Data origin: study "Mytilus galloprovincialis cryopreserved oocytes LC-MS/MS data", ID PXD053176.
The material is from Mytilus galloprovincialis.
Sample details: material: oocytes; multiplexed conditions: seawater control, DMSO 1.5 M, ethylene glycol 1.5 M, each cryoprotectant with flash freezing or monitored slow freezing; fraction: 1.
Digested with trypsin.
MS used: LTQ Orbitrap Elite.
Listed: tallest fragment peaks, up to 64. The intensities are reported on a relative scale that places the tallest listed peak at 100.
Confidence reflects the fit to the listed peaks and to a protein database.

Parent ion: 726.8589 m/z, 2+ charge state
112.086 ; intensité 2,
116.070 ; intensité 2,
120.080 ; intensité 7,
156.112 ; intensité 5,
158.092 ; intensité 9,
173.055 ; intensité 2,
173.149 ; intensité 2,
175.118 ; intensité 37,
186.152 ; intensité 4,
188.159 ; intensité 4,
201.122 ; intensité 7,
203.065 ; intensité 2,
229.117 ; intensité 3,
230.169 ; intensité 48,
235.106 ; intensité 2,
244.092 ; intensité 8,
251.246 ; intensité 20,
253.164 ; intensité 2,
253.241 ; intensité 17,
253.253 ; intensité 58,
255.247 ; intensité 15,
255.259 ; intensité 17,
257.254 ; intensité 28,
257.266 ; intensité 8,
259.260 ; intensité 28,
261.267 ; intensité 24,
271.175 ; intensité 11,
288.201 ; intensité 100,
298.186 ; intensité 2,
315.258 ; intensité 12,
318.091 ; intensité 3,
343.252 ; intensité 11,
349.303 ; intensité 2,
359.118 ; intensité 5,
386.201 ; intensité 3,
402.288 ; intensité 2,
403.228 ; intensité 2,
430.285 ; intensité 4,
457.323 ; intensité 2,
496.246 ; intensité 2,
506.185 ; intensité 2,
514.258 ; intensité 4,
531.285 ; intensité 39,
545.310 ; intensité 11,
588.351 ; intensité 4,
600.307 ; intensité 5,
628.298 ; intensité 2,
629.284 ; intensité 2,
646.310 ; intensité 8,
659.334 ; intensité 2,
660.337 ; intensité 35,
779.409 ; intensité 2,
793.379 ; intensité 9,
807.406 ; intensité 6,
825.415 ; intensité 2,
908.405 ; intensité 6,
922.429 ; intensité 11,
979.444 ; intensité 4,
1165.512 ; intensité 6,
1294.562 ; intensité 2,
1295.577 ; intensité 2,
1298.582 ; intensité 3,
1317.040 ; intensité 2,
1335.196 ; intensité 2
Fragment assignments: 175.118 y1 +R, 288.201 y2 +L, 403.228 y3 +D, 531.285 y5 +GA, 646.310 y6 +N[Deamidated], 793.379 y7 +F, 908.405 y8 +D, 343.252 b1 +[TMT6plex]-L, 430.285 b2 +S, 545.310 b3 +D, 660.337 b4 +D, 807.406 b5 +F, 922.429 b6 +N[Deamidated], 979.444 b7 +G, 1165.512 b9 +AD, 158.092 y1-NH3, 271.175 y2-NH3, 386.201 y3-NH3, 514.258 y5-NH3, 628.298 y6-H2O, 629.284 y6-NH3, 315.258 a1, 402.288 a2, 779.409 a5, 173.055 internal N[Deamidated]G, 201.122 internal DL-CO, 203.065 internal SD, 229.117 internal DL, 244.092 internal N[Deamidated]GA, 318.091 internal SDD, 359.118 internal N[Deamidated]GAD, 112.086 immonium R-NH3, 120.080 immonium F, 230.169 tag ion
Likeliest peptide: [TMT6plex]-LSDDFN[Deamidated]GADLR [very high]
Calculated mass: 1451.7095 Da
Mass error: -4.3 ppm
Matched intensity: 61%
Bonds covered: 10 of 10
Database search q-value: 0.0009
Measured neutral mass: 1451.703 Da
Order not fixed by the main ion series: none